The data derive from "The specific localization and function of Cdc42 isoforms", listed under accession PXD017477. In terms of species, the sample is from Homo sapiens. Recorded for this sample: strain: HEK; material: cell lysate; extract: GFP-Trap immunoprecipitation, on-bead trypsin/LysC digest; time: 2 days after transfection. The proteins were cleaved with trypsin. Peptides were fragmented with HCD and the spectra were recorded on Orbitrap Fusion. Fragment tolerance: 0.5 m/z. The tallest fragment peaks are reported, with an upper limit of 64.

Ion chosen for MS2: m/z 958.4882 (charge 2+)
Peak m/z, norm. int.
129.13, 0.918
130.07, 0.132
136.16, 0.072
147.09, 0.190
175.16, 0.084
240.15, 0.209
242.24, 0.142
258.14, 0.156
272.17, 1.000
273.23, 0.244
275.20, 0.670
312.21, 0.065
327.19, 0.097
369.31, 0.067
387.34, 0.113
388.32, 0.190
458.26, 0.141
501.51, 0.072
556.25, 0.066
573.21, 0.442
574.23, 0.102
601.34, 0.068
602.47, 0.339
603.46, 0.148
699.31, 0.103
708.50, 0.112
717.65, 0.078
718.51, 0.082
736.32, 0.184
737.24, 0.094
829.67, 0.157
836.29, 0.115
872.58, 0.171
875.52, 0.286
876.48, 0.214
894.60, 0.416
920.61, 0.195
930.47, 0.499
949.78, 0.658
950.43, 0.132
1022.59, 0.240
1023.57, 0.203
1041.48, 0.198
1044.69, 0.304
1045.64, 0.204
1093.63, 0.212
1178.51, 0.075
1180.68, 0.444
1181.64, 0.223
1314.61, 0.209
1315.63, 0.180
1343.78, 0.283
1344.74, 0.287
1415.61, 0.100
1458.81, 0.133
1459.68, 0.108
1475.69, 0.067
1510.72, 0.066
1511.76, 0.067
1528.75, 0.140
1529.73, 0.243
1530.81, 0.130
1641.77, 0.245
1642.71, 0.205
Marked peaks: 147.09: y1 +K, 275.20: y2 +K, 388.32: y3 +I, 501.51: y4 +L, 602.47: y5 +T, 717.65: y6 +D, 875.52: y8 +GT, 1022.59: y9 +F, 1093.63: y10 +A, 1180.68: y11 +S, 1343.78: y12 +Y, 1458.81: y13 +D, 1529.73: y14 +A, 894.60: y16++ +EE, 258.14: b2 +KE, 387.34: b3 +E, 458.26: b4 +A, 573.21: b5 +D, 736.32: b6 +Y, 1041.48: b9 +SAF, 1314.61: b12 +GTD, 1415.61: b13 +T, 1528.75: b14 +L, 1641.77: b15 +I, 129.13: y1-H2O, 240.15: b2-H2O, 369.31: b3-H2O, 556.25: b5-NH3, 1510.72: b14-H2O, 949.78: precursor-H2O++, 136.16: imm Y, 574.23: b5 M+1, 603.46: y5 M+1, 737.24: b6 M+1, 1181.64: y11 M+1, 1315.63: b12 M+1, 1344.74: y12 M+1, 1459.68: y13 M+1, 1530.81: y14 M+1, 1642.71: b15 M+1
Matches:
* KEEADYSAFGTDTLIKK [99%]
Modified residues: none; Molecular formula: C85H134N20O30; Calculated monoisotopic mass: 1914.9575 Da; Error: +2.3 ppm; Intensity explained: 67%; Cleavages seen: 15 of 16; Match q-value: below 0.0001; Protein match: Partitioning defective 6 homolog beta (PARD6B, Q9BYG5); Taxon: Homo sapiens